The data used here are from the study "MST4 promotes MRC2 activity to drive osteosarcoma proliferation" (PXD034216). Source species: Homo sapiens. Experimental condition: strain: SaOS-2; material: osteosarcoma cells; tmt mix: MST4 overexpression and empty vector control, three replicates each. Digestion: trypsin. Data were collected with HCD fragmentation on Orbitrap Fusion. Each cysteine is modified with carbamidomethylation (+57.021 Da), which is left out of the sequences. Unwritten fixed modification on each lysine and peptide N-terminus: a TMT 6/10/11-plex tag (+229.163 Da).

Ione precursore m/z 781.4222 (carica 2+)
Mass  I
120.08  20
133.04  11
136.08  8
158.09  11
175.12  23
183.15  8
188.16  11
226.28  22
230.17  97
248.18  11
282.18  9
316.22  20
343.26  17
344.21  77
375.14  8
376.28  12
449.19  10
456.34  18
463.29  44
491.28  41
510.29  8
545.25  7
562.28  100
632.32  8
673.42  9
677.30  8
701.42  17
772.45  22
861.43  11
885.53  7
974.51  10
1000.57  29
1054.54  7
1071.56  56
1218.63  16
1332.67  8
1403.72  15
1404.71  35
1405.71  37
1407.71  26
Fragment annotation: y1 +R (175.12); y4 +GCG (449.19); y5 +L (562.28); y6 +D (677.30); y8 +AL (861.43); y9 +L (974.51); y10 +P (1071.56); y11 +F (1218.63); b1 +N (344.21); b2 +F (491.28); b4 +PL (701.42); b5 +A (772.45); b6 +L (885.53); b7 +D (1000.57); y1-NH3 (158.09); y3-NH3 (375.14); y5-NH3 (545.25); a1 (316.22); a2 (463.29); a4 (673.42); internal-PLA (282.18); internal-PLALD (510.29); imm. F (120.08); imm. C(cam) (133.04); cleaved tag (230.17)
Top hit: NFPLALDLGCGR (firm, 99%)
Formula: C66[13C]4H113N18[15N]O19S
Share of listed intensity explained: 73%
Cleavages seen: 9 of 11
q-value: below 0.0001
Protein match: Arginine-hydroxylase NDUFAF5, mitochondrial (NDUFAF5, Q5TEU4)
Protein's organism: Homo sapiens
Observed mass: 1560.830 Da
Residues the ladder does not order: G9-G11